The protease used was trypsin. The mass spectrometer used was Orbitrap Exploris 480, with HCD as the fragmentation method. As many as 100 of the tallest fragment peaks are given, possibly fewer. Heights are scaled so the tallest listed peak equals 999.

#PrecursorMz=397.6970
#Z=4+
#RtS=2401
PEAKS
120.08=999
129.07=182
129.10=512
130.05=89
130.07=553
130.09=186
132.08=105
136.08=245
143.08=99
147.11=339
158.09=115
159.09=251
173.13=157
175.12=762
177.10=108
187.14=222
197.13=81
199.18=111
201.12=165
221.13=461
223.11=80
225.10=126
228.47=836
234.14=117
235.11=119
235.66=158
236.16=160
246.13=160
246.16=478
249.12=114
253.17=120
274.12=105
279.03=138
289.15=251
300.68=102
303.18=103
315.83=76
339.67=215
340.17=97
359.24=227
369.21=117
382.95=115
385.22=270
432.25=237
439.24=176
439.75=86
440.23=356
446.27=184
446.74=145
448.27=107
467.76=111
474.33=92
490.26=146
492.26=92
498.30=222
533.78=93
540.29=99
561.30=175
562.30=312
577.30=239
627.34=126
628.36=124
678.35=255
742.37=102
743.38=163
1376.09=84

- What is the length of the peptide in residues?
  Residue count: 13.

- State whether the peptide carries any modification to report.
  No.

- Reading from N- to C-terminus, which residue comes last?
  R, arginine.

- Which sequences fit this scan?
  TFSWSSTLTHHQR, probability 0.99

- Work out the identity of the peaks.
  imm(F) = 120.08; y1-NH3 = 158.09; imm(W) = 159.09; y1 = 175.12; a2 = 221.13; b2 = 249.12; y4²⁺ = 289.15; y2 = 303.18; y5²⁺ = 339.67; y3 = 440.23; y7²⁺ = 446.74; y8²⁺ = 490.26; y9²⁺ = 533.78; y4 = 577.30; y5 = 678.35

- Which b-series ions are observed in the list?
  b2.

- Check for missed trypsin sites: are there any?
  No missed cleavages.